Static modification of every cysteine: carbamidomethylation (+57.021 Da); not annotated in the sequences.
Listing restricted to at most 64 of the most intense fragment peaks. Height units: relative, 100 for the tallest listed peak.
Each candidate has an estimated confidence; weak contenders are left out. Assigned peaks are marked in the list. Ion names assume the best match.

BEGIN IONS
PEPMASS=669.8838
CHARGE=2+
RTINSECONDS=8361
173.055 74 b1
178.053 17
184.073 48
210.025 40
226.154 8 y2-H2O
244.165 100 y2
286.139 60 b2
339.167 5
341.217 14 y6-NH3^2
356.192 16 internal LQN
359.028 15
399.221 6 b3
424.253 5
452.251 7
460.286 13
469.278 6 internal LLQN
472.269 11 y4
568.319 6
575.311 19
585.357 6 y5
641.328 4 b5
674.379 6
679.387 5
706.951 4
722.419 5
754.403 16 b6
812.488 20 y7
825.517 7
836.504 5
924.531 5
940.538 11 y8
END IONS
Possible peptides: {"[Carbamyl]-ELLQNLILDPK": "90%"}
Calculated monoisotopic mass: 1337.7555 Da
Precursor mass error: -1.8 ppm
Intensity explained: 63%
Bonds covered: 8 of 10
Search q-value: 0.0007
Protein match: Protein LEG1 homolog (LOC106607754, A0A1S3S853)
Protein positions: 331-341
Taxon: Salmo salar
Measured neutral mass: 1337.753 Da

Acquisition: The biological source of the sample is Salmo salar. The sample: material: blood plasma. Protein cleavage by trypsin. Acquisition was done on Q Exactive.